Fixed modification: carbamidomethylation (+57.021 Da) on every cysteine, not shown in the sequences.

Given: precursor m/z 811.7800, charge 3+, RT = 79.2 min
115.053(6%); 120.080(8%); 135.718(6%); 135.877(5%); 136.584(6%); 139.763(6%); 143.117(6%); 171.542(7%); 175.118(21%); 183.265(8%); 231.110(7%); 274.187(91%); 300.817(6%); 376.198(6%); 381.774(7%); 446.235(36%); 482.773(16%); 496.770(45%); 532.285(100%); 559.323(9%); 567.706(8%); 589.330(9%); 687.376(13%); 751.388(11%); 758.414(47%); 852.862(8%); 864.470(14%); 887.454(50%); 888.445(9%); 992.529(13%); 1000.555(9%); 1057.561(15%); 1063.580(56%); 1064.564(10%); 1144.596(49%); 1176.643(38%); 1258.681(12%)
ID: (+26)-FGAQLAHIQALISGIEAQLGDVR (prob. 55%)
Assignments: 120.080 immonium F, 175.118 y1, 231.110 b2, 274.187 y2, 376.198 b7^2, 446.235 y4, 496.770 b9^2, 532.285 b10^2, 559.323 y5, 687.376 y6, 751.388 b7, 758.414 y7, 864.470 b8, 887.454 y8, 992.529 b9, 1057.561 y10, 1063.580 b10, 1144.596 y11, 1176.643 b11

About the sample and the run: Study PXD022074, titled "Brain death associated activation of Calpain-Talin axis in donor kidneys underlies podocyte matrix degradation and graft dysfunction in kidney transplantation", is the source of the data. The biological material was derived from Homo sapiens. The sample: run type: fraction series; material: kidney cortex biopsy, pooled; fraction: gel slice 15. Enzymatic digestion was performed using trypsin. The mass spectrometer used for acquisition was Q Exactive HF.